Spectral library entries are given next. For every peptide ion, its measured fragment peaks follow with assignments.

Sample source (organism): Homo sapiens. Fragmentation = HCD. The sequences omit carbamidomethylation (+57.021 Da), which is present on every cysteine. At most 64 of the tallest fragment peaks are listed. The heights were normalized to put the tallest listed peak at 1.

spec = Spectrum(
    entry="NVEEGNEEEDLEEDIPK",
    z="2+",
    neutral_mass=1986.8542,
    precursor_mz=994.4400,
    msms={129.761: 0.045, 134.638: 0.043, 138.487: 0.056, 157.779: 0.047, 171.417: 0.053, 173.959: 0.051, 186.125: (0.659, "a2"), 209.277: 0.056, 213.088: 0.091, 214.119: (0.682, "b2"), 244.167: (1.000, "y2"), 250.990: 0.071, 271.931: 0.068, 343.162: (0.310, "b3"), 412.141: 0.079, 420.556: 0.081, 472.282: (0.075, "y4"), 529.232: (0.094, "b5"), 541.192: 0.103, 601.326: (0.107, "y5"), 666.797: 0.096, 715.321: 0.093, 715.844: 0.157, 730.365: (0.139, "y6"), 781.413: 0.099, 802.900: 0.113, 958.487: (0.136, "y8"), 1088.512: 0.150, 1165.598: 0.125, 1216.555: (0.174, "y10"), 1308.163: 0.100, 1345.607: (0.149, "y11"), 1516.667: (0.464, "y13"), 1645.714: (0.163, "y14"), 1774.756: (0.170, "y15")}
)
Confidence: confident

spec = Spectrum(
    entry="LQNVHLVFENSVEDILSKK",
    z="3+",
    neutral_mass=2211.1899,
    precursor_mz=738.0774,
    msms={110.072: (0.100, "Imm-H"), 120.082: (0.255, "Imm-F"), 129.103: (0.275, "y1-H2O"), 131.119: 0.214, 147.114: (0.105, "y1"), 159.114: 0.082, 201.125: (0.068, "int LS"), 202.084: (0.072, "int NS"), 216.136: (0.218, "int SK"), 225.125: (0.156, "b2-NH3"), 229.120: (0.070, "int VE"), 242.152: (0.407, "b2"), 249.125: (0.075, "int FE-CO"), 251.152: (0.140, "int HL"), 275.210: (0.145, "y2"), 277.120: (0.151, "int FE"), 332.210: 0.072, 333.169: 0.069, 350.221: (0.105, "int VHL"), 351.181: (0.163, "int NVH"), 353.209: (0.087, "b6++"), 356.196: (0.188, "b3"), 358.163: (0.096, "int EDI"), 362.242: (0.364, "y3"), 388.745: 0.093, 391.164: (0.108, "int FEN"), 455.265: (0.071, "b4"), 464.265: (0.158, "int NVHL"), 466.280: (0.085, "y8++"), 475.327: (0.270, "y4"), 509.797: (0.087, "y9++"), 563.335: 0.145, 566.819: (0.086, "y10++"), 588.413: (0.284, "y5"), 592.324: (0.269, "b5"), 597.822: (0.089, "b10++"), 632.333: (0.162, "b11-H2O++"), 641.341: (0.103, "b11++"), 674.367: 0.073, 677.416: (0.073, "a6"), 691.393: 0.070, 703.440: (0.378, "y6"), 704.875: (0.085, "y12++"), 705.408: (0.364, "b6"), 804.480: (0.527, "b7"), 814.474: (0.160, "y7-H2O"), 832.483: (1.000, "y7"), 839.450: 0.087, 879.482: (0.168, "y15++"), 931.553: (0.364, "y8"), 951.549: (0.228, "b8"), 977.528: (0.075, "y17-NH3++"), 986.037: (0.156, "y17++"), 1018.586: (0.248, "y9"), 1041.555: (0.071, "y18-NH3++"), 1080.592: (0.227, "b9"), 1115.604: (0.070, "y10-NH3"), 1132.629: (0.224, "y10"), 1194.635: (0.078, "b10"), 1261.671: (0.084, "y11"), 1263.660: (0.116, "b11-H2O"), 1281.669: (0.076, "b11"), 1408.740: (0.134, "y12"), 1507.810: (0.096, "y13")}
)
Confidence: confident